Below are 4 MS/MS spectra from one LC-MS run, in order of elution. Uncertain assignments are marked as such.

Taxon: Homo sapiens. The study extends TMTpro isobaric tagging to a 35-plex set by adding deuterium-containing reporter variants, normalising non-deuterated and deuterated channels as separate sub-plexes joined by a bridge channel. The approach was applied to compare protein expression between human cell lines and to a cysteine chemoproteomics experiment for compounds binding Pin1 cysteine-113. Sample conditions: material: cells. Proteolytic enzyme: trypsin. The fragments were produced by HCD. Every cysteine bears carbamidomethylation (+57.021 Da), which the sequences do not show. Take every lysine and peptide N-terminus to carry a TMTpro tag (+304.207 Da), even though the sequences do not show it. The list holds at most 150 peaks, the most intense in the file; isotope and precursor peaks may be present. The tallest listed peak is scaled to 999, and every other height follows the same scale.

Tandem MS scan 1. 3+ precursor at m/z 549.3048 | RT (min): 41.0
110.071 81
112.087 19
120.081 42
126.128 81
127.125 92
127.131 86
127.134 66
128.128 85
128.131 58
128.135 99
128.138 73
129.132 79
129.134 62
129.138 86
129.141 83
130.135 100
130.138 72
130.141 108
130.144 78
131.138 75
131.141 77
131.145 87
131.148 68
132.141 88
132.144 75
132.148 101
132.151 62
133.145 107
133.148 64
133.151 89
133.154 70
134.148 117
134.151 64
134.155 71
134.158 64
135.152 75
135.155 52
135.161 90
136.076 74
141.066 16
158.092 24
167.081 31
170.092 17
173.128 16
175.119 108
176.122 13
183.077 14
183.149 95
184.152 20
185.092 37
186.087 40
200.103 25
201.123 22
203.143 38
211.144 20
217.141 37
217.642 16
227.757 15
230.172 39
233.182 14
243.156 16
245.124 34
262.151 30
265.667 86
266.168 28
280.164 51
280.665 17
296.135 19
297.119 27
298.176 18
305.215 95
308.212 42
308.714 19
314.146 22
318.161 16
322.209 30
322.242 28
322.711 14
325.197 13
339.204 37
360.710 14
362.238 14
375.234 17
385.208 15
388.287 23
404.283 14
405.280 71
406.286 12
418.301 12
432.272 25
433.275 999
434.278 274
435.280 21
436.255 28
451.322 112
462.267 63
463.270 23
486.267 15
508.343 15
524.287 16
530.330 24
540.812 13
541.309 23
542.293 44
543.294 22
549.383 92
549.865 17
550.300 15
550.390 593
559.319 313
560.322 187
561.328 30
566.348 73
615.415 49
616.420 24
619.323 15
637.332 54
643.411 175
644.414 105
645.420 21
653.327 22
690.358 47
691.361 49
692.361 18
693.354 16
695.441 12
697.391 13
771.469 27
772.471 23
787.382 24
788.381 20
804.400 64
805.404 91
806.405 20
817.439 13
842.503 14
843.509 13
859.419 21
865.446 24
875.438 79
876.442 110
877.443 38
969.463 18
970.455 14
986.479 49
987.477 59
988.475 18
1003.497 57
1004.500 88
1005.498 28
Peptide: QPLQANMPSISR
Confidence: firm, 99%
Chemical formula: C64[13C]7H121N19[15N]2O21S; Source protein: Adenomatous polyposis coli protein (APC, P25054); Taxon: Homo sapiens
Fragment assignments: 112.087: Imm-R-NH3 | 126.128: reporter ion | 127.125: reporter ion | 127.131: reporter ion | 127.134: reporter ion | 128.128: reporter ion | 128.131: reporter ion | 128.135: reporter ion | 128.138: reporter ion | 129.132: reporter ion | 129.134: reporter ion | 129.138: reporter ion | 129.141: reporter ion | 130.135: reporter ion | 130.138: reporter ion | 130.141: reporter ion | 130.144: reporter ion | 131.138: reporter ion | 131.141: reporter ion | 131.145: reporter ion | 131.148: reporter ion | 132.141: reporter ion | 132.144: reporter ion | 132.148: reporter ion | 132.151: reporter ion | 133.145: reporter ion | 133.148: reporter ion | 133.151: reporter ion | 133.154: reporter ion | 134.148: reporter ion | 134.151: reporter ion | 134.155: reporter ion | 134.158: reporter ion | 135.152: reporter ion | 135.155: reporter ion | 135.161: reporter ion | 158.092: y1-NH3+ | 167.081: int. PS-H2O | 173.128: int. SI-CO | 175.119: y1+ | 176.122: y1+ iso1 | 183.149: int. PL-CO | 184.152: int. PL-CO iso1 | 185.092: int. PS | 186.087: int. AN | 200.103: int. QA | 201.123: int. SI | 211.144: int. PL | 245.124: y2-NH3+ | 262.151: y2+ | 280.164: y5++ | 280.665: y5++ iso1 | 298.176: int. PSI | 305.215: cleaved tag | 314.146: int. QAN | 339.204: int. PLQ | 375.234: y3+ | 385.208: int. PSIS | 405.280: a1+ | 406.286: a1+ iso1 | 433.275: b1+ | 434.278: b1+ iso1 | 435.280: b1+ iso2 | 462.267: y4+ | 463.270: y4+ iso1 | 524.287: int. PLQAN | 530.330: b2+ | 541.309: y5-H2O+ | 542.293: y5-NH3+ | 543.294: y5-NH3+ iso1 | 559.319: y5+ | 560.322: y5+ iso1 | 561.328: y5+ iso2 | 615.415: a3+ | 616.420: a3+ iso1 | 643.411: b3+ | 644.414: b3+ iso1 | 645.420: b3+ iso2 | 690.358: y6+ | 771.469: b4+ | 772.471: b4+ iso1 | 787.382: y7-NH3+ | 788.381: y7-NH3+ iso1 | 804.400: y7+ | 842.503: b5+ | 843.509: b5+ iso1 | 875.438: y8+ | 986.479: y9-NH3+ | 987.477: y9-NH3+ iso1 | 988.475: y9-NH3+ iso2 | 1003.497: y9+

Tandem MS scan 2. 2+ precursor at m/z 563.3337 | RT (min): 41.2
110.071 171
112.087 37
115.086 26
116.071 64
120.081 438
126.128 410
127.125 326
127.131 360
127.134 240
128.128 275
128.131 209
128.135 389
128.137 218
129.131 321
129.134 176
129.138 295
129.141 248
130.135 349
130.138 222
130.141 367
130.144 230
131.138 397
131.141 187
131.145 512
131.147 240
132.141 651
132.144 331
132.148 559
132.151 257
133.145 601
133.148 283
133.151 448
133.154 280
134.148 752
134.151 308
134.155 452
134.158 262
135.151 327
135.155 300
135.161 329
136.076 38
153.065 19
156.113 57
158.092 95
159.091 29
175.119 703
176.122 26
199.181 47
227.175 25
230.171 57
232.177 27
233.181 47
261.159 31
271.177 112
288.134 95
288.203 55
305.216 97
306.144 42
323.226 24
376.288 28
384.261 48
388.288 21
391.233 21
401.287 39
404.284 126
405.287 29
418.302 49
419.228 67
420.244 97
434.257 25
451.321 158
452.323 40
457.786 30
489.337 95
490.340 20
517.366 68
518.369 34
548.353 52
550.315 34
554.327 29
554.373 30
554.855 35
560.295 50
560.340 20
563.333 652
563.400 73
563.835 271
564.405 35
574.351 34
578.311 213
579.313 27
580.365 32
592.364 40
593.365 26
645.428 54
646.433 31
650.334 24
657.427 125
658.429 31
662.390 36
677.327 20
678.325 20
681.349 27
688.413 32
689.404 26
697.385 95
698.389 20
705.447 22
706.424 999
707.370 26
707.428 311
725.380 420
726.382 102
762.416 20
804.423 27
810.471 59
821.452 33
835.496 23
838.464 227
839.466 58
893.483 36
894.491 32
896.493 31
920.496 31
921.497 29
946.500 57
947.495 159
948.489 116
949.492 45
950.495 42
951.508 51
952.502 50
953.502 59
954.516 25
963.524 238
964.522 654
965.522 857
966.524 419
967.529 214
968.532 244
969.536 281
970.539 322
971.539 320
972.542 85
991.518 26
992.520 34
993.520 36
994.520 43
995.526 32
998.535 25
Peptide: DGTFLIR
Confidence: tentative, 50%
Next best: DGTFLLR (tentative, 50%)
Mass alone cannot separate the I and L versions.
Fragment assignments for the first candidate: 112.087: Imm-R-NH3 | 120.081: Imm-F | 126.128: reporter ion | 127.125: reporter ion | 127.131: reporter ion | 127.134: reporter ion | 128.128: reporter ion | 128.131: reporter ion | 128.135: reporter ion | 128.137: reporter ion | 129.131: reporter ion | 129.134: reporter ion | 129.138: reporter ion | 129.141: reporter ion | 130.135: reporter ion | 130.138: reporter ion | 130.141: reporter ion | 130.144: reporter ion | 131.138: reporter ion | 131.141: reporter ion | 131.145: reporter ion | 131.147: reporter ion | 132.141: reporter ion | 132.144: reporter ion | 132.148: reporter ion | 132.151: reporter ion | 133.145: reporter ion | 133.148: reporter ion | 133.151: reporter ion | 133.154: reporter ion | 134.148: reporter ion | 134.151: reporter ion | 134.155: reporter ion | 134.158: reporter ion | 135.151: reporter ion | 135.155: reporter ion | 135.161: reporter ion | 158.092: y1-NH3+ | 175.119: y1+ | 176.122: y1+ iso1 | 271.177: y2-NH3+ | 288.134: int. GTF-H2O | 288.203: y2+ | 305.216: cleaved tag | 306.144: int. GTF | 384.261: y3-NH3+ | 401.287: y3+ | 419.228: int. GTFL | 420.244: b1+ | 548.353: y4+ | 550.315: a3+ | 554.327: parent-H2O++ | 560.295: b3-H2O+ | 563.333: parent++ | 563.835: parent++ iso1 | 578.311: b3+ | 579.313: b3+ iso1 | 688.413: y6-H2O+ | 689.404: y6-NH3+ | 697.385: a4+ | 698.389: a4+ iso1 | 706.424: y6+ | 707.370: b4-H2O+ | 707.428: y6+ iso1 | 725.380: b4+ | 726.382: b4+ iso1 | 810.471: a5+ | 838.464: b5+ | 839.466: b5+ iso1

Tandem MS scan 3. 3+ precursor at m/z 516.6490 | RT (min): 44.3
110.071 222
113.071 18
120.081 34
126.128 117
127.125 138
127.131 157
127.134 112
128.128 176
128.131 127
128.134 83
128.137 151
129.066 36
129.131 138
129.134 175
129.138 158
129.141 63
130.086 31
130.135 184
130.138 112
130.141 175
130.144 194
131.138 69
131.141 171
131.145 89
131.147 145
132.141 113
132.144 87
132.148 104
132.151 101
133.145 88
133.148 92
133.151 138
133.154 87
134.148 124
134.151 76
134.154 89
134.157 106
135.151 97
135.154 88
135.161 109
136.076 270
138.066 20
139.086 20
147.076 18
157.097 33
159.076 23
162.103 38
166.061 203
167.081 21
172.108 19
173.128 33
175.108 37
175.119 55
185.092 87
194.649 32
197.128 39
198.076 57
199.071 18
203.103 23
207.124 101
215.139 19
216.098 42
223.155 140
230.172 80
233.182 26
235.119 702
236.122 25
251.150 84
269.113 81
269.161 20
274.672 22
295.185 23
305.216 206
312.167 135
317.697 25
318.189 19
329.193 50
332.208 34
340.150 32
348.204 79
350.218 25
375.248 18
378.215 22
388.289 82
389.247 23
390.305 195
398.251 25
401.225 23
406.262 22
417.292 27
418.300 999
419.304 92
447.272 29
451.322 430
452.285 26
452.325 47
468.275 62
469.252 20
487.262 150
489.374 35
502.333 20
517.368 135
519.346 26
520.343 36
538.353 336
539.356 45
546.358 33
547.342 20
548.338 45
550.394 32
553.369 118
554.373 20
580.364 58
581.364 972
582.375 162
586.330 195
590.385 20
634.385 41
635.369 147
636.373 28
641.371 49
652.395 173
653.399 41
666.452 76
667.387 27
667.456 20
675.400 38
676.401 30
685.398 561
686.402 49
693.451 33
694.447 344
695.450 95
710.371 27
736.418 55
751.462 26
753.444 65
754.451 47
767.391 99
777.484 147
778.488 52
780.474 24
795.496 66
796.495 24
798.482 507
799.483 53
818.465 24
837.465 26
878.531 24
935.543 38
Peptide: LYLTTNSK
Confidence: firm, 99%
Chemical formula: C58[13C]14H120N12[15N]4O20; Source protein: YEATS domain-containing protein 2 (YEATS2, Q9ULM3); Taxon: Homo sapiens
Fragment assignments: 126.128: reporter ion | 127.125: reporter ion | 127.131: reporter ion | 127.134: reporter ion | 128.128: reporter ion | 128.131: reporter ion | 128.134: reporter ion | 128.137: reporter ion | 129.131: reporter ion | 129.134: reporter ion | 129.138: reporter ion | 129.141: reporter ion | 130.135: reporter ion | 130.138: reporter ion | 130.141: reporter ion | 130.144: reporter ion | 131.138: reporter ion | 131.141: reporter ion | 131.145: reporter ion | 131.147: reporter ion | 132.141: reporter ion | 132.144: reporter ion | 132.148: reporter ion | 132.151: reporter ion | 133.145: reporter ion | 133.148: reporter ion | 133.151: reporter ion | 133.154: reporter ion | 134.148: reporter ion | 134.151: reporter ion | 134.154: reporter ion | 134.157: reporter ion | 135.151: reporter ion | 135.154: reporter ion | 135.161: reporter ion | 136.076: Imm-Y | 175.108: int. TT-CO | 185.092: int. TT-H2O | 197.128: int. LT-H2O | 203.103: int. TT | 215.139: int. LT | 216.098: int. TN | 305.216: cleaved tag | 317.697: y3-H2O++ | 318.189: y3-NH3++ | 390.305: a1+ | 418.300: b1+ | 419.304: b1+ iso1 | 451.322: y1+ | 452.325: y1+ iso1 | 520.343: y2-H2O+ | 538.353: y2+ | 539.356: y2+ iso1 | 553.369: a2+ | 554.373: a2+ iso1 | 581.364: b2+ | 634.385: y3-H2O+ | 635.369: y3-NH3+ | 636.373: y3-NH3+ iso1 | 652.395: y3+ | 653.399: y3+ iso1 | 666.452: a3+ | 667.456: a3+ iso1 | 694.447: b3+ | 695.450: b3+ iso1 | 736.418: y4-NH3+ | 753.444: y4+ | 754.451: y4+ iso1 | 777.484: b4-H2O+ | 778.488: b4-H2O+ iso1 | 795.496: b4+ | 796.495: b4+ iso1 | 837.465: y5-NH3+ | 878.531: b5-H2O+

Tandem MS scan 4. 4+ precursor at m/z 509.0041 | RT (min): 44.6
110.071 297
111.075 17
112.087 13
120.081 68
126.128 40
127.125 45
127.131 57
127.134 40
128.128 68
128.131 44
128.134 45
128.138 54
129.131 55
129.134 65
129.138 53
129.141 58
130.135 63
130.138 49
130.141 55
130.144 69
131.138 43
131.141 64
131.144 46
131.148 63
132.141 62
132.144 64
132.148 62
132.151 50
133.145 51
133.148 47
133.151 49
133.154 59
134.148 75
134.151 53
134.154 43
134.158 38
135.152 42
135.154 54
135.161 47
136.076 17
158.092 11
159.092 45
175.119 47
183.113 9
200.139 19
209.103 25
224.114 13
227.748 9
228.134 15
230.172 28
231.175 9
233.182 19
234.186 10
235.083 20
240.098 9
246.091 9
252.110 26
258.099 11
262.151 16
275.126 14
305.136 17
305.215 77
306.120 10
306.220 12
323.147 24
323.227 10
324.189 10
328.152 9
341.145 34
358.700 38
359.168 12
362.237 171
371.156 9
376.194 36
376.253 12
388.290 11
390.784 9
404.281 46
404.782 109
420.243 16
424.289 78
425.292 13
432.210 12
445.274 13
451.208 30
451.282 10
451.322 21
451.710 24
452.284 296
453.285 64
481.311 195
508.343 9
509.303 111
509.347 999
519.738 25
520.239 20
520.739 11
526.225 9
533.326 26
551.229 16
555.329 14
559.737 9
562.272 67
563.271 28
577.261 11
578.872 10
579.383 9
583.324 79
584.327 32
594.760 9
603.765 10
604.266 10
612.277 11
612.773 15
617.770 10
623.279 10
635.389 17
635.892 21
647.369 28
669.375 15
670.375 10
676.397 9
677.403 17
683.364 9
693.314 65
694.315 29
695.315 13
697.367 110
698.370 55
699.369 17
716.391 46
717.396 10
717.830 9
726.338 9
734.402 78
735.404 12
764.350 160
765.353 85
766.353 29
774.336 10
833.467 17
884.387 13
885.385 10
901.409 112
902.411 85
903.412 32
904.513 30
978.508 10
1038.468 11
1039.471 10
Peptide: FMNLANHHAMWNSR
Confidence: firm, 99%
Chemical formula: C83[13C]7H134N26[15N]2O22S2; Source protein: Proteasome adapter and scaffold protein ECM29 (ECPAS, Q5VYK3); Taxon: Homo sapiens
Fragment assignments: 110.071: Imm-H | 111.075: Imm-H iso1 | 112.087: Imm-R-NH3 | 120.081: Imm-F | 126.128: reporter ion | 127.125: reporter ion | 127.131: reporter ion | 127.134: reporter ion | 128.128: reporter ion | 128.131: reporter ion | 128.134: reporter ion | 128.138: reporter ion | 129.131: reporter ion | 129.134: reporter ion | 129.138: reporter ion | 129.141: reporter ion | 130.135: reporter ion | 130.138: reporter ion | 130.141: reporter ion | 130.144: reporter ion | 131.138: reporter ion | 131.141: reporter ion | 131.144: reporter ion | 131.148: reporter ion | 132.141: reporter ion | 132.144: reporter ion | 132.148: reporter ion | 132.151: reporter ion | 133.145: reporter ion | 133.148: reporter ion | 133.151: reporter ion | 133.154: reporter ion | 134.148: reporter ion | 134.151: reporter ion | 134.154: reporter ion | 134.158: reporter ion | 135.152: reporter ion | 135.154: reporter ion | 135.161: reporter ion | 158.092: y1-NH3+ | 159.092: Imm-W | 175.119: y1+ | 200.139: int. NL-CO | 209.103: int. HA | 224.114: int. NH-CO | 228.134: int. NL | 246.091: int. MN | 252.110: int. NH | 262.151: y2+ | 275.126: int. HH | 305.215: cleaved tag | 306.220: cleaved tag iso1 | 323.147: int. ANH | 359.168: y3-NH3+ | 376.194: y3+ | 424.289: a1+ | 425.292: a1+ iso1 | 451.208: y7++ | 451.710: y7++ iso1 | 452.284: b1+ | 453.285: b1+ iso1 | 519.738: y8++ | 520.239: y8++ iso1 | 520.739: y8++ iso2 | 526.225: int. HAMW | 555.329: a2+ | 562.272: y4+ | 563.271: y4+ iso1 | 583.324: b2+ | 584.327: b2+ iso1 | 603.765: y10-NH3++ | 604.266: y10-NH3++ iso1 | 612.277: y10++ | 612.773: y10++ iso1 | 669.375: a3+ | 670.375: a3+ iso1 | 693.314: y5+ | 694.315: y5+ iso1 | 695.315: y5+ iso2 | 697.367: b3+ | 698.370: b3+ iso1 | 699.369: b3+ iso2 | 764.350: y6+ | 765.353: y6+ iso1 | 766.353: y6+ iso2 | 884.387: y7-NH3+ | 885.385: y7-NH3+ iso1 | 901.409: y7+ | 902.411: y7+ iso1 | 903.412: y7+ iso2 | 978.508: b6-NH3+ | 1038.468: y8+ | 1039.471: y8+ iso1